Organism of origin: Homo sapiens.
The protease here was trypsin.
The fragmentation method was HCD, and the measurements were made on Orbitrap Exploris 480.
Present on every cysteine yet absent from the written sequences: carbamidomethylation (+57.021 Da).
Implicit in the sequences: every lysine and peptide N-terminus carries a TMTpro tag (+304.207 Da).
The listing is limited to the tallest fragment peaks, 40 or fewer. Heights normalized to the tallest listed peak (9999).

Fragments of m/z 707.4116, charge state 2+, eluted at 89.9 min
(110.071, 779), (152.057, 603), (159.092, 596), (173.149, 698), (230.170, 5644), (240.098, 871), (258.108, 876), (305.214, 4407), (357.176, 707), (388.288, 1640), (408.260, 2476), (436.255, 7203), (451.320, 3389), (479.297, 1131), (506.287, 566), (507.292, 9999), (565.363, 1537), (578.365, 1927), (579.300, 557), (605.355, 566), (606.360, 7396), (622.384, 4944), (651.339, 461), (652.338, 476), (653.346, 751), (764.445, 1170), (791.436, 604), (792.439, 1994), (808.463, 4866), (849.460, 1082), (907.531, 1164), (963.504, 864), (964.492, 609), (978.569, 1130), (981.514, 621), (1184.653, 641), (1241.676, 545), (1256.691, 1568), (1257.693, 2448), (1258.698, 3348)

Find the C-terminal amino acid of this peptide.
K, lysine.

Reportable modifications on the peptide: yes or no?
No, none to report.

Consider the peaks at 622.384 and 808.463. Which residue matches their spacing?
The spacing of 186.079 matches tryptophan (W), whose residue mass is 186.079.

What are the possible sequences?
MAVWGNK (prob. 99%)

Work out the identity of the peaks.
mz,ion
451.320,y1 +K
565.363,y2 +N
622.384,y3 +G
808.463,y4 +W
907.531,y5 +V
978.569,y6 +A
436.255,b1 +M
507.292,b2 +A
606.360,b3 +V
792.439,b4 +W
849.460,b5 +G
963.504,b6 +N
605.355,y3-17
791.436,y4-17
408.260,a1
479.297,a2
578.365,a3
764.445,a4
159.092,immonium W
305.214,tag ion

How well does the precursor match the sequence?
Theory gives m/z 707.4120; the error is then -0.6 ppm.